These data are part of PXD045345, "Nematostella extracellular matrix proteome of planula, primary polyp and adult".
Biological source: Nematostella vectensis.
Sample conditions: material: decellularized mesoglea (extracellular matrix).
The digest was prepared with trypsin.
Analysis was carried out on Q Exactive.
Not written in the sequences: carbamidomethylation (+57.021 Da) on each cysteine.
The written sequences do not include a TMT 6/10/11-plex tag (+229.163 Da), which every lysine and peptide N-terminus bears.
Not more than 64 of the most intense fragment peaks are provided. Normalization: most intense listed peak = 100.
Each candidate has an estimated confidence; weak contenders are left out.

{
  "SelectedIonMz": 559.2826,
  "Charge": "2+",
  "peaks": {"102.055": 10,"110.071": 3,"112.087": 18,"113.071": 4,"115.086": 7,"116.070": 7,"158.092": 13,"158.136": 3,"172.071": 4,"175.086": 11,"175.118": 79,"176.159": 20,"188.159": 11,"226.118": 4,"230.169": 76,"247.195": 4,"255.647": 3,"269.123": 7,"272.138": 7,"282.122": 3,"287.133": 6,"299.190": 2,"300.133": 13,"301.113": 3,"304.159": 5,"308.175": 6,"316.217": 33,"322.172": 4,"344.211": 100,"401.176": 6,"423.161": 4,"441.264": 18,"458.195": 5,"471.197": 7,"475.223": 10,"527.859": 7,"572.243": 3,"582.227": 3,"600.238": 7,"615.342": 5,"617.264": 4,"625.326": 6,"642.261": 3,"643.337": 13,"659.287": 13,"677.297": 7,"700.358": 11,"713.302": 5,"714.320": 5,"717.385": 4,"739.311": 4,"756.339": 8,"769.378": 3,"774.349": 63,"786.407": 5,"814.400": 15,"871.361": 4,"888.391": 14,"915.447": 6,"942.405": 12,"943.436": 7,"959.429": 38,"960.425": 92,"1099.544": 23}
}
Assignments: 175.118 -> y1; 304.159 -> y2; 475.223 -> y4; 677.297 -> y5; 774.349 -> y6; 344.211 -> b1; 441.264 -> b2; 643.337 -> b3; 700.358 -> b4; 814.400 -> b5; 943.436 -> b6; 158.092 -> y1-NH3; 287.133 -> y2-NH3; 401.176 -> y3-NH3; 458.195 -> y4-NH3; 659.287 -> y5-H2O; 756.339 -> y6-H2O; 625.326 -> b3-H2O; 316.217 -> a1; 615.342 -> a3; 786.407 -> a5; 915.447 -> a6; 172.071 -> internal-GN; 272.138 -> internal-PW[+15.9949]-CO; 300.133 -> internal-PW[+15.9949]; 301.113 -> internal-GNE; 471.197 -> internal-PW[+15.9949]GN; 600.238 -> internal-PW[+15.9949]GNE; 102.055 -> E immonium; 112.087 -> R-NH3 immonium; 230.169 -> whole tag
Match: NPW[+15.9949]GNER (prob. 0.90)
Elemental formula: C45[13C]4H73N14[15N]O15
Precursor mass error: -0.8 ppm
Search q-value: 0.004
Observed mass: 1116.551 Da
Order taken from the database: none